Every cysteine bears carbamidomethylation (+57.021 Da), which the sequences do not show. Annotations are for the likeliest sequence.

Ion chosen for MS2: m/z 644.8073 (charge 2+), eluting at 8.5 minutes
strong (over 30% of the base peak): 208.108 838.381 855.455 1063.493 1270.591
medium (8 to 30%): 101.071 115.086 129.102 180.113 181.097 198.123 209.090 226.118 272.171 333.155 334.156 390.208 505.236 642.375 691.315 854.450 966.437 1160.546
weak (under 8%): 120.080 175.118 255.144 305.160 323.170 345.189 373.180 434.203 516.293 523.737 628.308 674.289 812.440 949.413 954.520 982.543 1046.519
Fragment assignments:
  175.12 y1 +R
  390.21 y3 +SQ
  505.24 y4 +D
  691.32 y5 +W
  838.38 y6 +F
  966.44 y7 +Q
  1063.49 y8 +P
  1160.55 y9 +P
  226.12 b2 +QP
  323.17 b3 +P
  373.18 y3-NH3
  674.29 y5-NH3
  949.41 y7-NH3
  523.74 y8-NH3^2
  208.11 b2-H2O
  209.09 b2-NH3
  305.16 b3-H2O
  434.20 b4-NH3
  101.07 a1
  198.12 a2
  334.16 internal FW
  120.08 imm. F
Proposed sequence: QPPQFWDSQR [0.99]
Modified residues: none; Precursor error: +0.3 ppm; Cleavages seen: 8 of 9; Measured neutral mass: 1287.600 Da

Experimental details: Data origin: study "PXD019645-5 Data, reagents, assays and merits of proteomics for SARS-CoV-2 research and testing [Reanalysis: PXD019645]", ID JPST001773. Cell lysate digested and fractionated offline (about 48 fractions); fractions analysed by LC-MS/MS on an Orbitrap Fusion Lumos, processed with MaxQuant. The peptides result from digestion with trypsin. Acquired on Orbitrap Fusion Lumos.